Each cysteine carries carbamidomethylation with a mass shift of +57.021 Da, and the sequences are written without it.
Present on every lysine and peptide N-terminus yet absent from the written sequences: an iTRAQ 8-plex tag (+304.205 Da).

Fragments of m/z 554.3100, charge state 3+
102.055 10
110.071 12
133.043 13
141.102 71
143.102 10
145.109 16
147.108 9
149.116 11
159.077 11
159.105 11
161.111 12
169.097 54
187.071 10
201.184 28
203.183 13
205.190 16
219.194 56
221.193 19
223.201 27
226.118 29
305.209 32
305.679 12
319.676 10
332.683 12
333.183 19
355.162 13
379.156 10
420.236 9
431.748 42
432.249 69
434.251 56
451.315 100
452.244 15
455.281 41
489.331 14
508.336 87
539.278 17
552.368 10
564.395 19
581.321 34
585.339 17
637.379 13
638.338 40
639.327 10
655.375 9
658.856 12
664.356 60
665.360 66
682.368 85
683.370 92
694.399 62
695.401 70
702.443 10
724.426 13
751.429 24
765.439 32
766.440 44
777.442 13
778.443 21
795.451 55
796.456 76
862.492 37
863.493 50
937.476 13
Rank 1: M[+15.9949]SVLADCLK
Confidence: 0.90
Other contenders: none in contention
Modified residues: oxidation on M1; Molecular formula: C57[13C]14H125N17[15N]2O21S2; Precursor mass error: -4.1 ppm; Matched intensity: 15%; Bond coverage: 8 of 8; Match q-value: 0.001; From protein: 40S ribosomal protein S15a (PTTT1_LOCUS34952, A0A8J9SRD7); Location: 4-12
Matched peaks: imm(C(cam)) 133.043, whole tag 305.209, y4++ 420.236, y1 451.315, b1 452.244, b2 539.278, y2 564.395, b3 638.338, y3 724.426, b4 751.429, b6 937.476

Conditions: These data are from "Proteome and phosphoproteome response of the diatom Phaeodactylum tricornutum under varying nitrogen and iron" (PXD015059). The sample analysed here came from Phaeodactylum tricornutum. Sample details: material: cells. The proteins underwent trypsin digestion. Instrument of acquisition: LTQ Orbitrap Velos.